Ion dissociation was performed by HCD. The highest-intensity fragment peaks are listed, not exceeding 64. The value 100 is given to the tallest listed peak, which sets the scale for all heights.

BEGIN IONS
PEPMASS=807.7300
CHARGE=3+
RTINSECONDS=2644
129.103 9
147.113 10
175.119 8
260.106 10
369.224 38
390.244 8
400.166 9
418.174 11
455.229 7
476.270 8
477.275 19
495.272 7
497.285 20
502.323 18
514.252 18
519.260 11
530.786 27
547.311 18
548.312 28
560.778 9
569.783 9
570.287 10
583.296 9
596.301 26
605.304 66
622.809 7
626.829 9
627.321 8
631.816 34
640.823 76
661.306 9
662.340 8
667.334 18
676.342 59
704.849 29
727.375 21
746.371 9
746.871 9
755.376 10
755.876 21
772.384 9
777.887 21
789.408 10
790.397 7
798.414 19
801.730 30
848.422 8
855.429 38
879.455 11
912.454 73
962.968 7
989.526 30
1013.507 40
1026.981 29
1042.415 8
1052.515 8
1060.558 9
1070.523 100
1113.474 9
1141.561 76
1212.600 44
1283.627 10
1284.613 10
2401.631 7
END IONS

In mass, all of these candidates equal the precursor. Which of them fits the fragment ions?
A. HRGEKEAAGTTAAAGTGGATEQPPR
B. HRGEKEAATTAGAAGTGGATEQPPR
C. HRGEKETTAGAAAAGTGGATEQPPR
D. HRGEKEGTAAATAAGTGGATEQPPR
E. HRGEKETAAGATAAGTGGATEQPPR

Select A (HRGEKEAAGTTAAAGTGGATEQPPR).

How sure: 0.90
Matched peaks: 175.119: y1, 369.224: y3, 497.285: y4, 727.375: y6, 798.414: y7, 855.429: y8, 912.454: y9, 1013.507: y10, 1070.523: y11, 1141.561: y12, 1212.600: y13, 1283.627: y14, 879.455: b8, 519.260: b10(2+), 569.783: b11(2+), 605.304: b12(2+), 640.823: b13(2+), 676.342: b14(2+), 704.849: b15(2+), 755.376: b16(2+), 962.968: b21(2+), 1026.981: b22(2+), 1052.515: y11-18, 790.397: b7-18, 560.778: b11-18(2+), 596.301: b12-18(2+), 631.816: b13-18(2+), 667.334: b14-18(2+), 746.371: b16-18(2+), 746.871: b16-17(2+), 801.730: p-18(3+), 570.287: b11(2+) M+1